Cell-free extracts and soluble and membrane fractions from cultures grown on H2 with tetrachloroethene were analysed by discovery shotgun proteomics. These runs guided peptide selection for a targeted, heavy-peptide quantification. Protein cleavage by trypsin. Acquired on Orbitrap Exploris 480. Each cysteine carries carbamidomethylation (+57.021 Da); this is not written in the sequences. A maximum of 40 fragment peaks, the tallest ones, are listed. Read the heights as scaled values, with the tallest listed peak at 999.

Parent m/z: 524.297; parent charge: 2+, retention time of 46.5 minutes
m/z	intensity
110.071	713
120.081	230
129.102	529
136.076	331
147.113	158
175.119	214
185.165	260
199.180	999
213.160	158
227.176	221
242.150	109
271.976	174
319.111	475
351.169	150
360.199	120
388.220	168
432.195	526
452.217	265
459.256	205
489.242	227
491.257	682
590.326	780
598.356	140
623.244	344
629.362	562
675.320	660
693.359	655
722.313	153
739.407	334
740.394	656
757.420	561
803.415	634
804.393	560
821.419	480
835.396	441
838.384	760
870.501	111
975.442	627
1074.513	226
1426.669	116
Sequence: IIQGLATGM(ox)K (near certain)
Mods: oxidation on M9
Monoisotopic mass: 1046.5794 Da
Share of listed intensity explained: 41%
Bonds covered: 5 of 9
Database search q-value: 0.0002
Cleavage: one end was not made by the enzyme
Fragment assignments: 129.102 y1-18, 147.113 y1, 199.180 a2, 227.176 b2, 242.150 GLA internal, 351.169 y3, 388.220 y4-64, 452.217 y4, 459.256 y5-64, 629.362 y7-64, 693.359 y7, 757.420 y8-64, 803.415 y8-18, 804.393 y8-17, 821.419 y8, 870.501 y9-64